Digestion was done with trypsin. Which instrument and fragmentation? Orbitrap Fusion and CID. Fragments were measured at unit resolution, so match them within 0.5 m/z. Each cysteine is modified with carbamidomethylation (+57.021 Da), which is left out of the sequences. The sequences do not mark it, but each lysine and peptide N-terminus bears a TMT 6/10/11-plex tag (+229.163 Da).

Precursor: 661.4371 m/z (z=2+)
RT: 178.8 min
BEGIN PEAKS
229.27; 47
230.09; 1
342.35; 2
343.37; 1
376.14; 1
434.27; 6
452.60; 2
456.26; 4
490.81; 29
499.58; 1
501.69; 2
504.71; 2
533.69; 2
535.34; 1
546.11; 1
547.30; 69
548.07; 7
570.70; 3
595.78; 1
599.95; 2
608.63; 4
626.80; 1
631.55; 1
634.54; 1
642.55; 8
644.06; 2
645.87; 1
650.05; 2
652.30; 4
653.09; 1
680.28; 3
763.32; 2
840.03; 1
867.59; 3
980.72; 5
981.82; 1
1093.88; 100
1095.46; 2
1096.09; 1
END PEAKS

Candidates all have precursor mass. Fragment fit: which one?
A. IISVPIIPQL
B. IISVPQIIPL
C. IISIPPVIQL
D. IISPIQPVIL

Option B. Looking at matched b and y ions, we get 4 for A, 9 for B, 2 for C and 2 for D.

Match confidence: near certain, 99%
Fragment assignments:
| m/z | ion |
|---|---|
| 229.27 | y2 |
| 342.35 | y3 |
| 642.55 | b4 |
| 867.59 | b6 |
| 980.72 | b7 |
| 1093.88 | b8 |
| 490.81 | b7++ or y9++ |
| 981.82 | b7 isotope |